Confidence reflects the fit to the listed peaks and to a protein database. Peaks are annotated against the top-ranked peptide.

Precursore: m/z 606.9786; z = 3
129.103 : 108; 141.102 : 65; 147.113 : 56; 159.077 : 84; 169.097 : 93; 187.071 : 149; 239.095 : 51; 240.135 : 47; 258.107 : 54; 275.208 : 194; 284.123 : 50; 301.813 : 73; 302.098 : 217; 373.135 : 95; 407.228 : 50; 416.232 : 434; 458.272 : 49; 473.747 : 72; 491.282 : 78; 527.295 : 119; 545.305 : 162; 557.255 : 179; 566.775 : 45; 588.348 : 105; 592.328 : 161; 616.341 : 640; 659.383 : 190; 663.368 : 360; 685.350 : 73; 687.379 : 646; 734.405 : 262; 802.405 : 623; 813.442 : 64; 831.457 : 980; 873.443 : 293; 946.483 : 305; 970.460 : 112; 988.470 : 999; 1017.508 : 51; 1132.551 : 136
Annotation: 147.113 is y1+, 275.208 is y2+, 491.282 is y4+, 592.328 is y5+, 663.368 is y6+, 734.405 is y7+, 831.457 is y8+, 416.232 is y8++, 946.483 is y9+, 473.747 is y9++, 1132.551 is y11+, 566.775 is y11++, 458.272 is b4+, 545.305 is b5+, 616.341 is b6+, 687.379 is b7+, 802.405 is b8+, 873.443 is b9+, 988.470 is b10+, 129.103 is y1-H2O+, 813.442 is y8-H2O+, 407.228 is y8-H2O++, 527.295 is b5-H2O+, 970.460 is b10-H2O+, 588.348 is a6+, 659.383 is a7+, 141.102 is int(PA-CO), 159.077 is int(SA), 169.097 is int(PA), 187.071 is int(AN(deam)), 240.135 is int(PAA), 258.107 is int(AAN(deam)), 284.123 is int(ADP), 302.098 is int(N(deam)AD), 373.135 is int(AN(deam)AD), 557.255 is int(PAATTD)
ID: RLSTSAAN(deam)ADPAATTDKK
Posterior probability: 99%
Close rivals: none
Mods: deamidation on N8; Precursor error: +1.1 ppm; From protein: Uncharacterized protein (SMACR_01839, A0A8S9A0M4); Species: Sordaria macrospora

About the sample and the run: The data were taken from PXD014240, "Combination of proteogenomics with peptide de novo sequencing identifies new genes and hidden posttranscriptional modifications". Species: Sordaria macrospora. Sample details: strain: R19027 (wild type); genotype: wild type; genome: PRJNA391581; material: mycelium; time: 7 days; medium: BMM liquid medium; method: trypsin digestion, pH 8. Enzymatic digestion was performed using trypsin.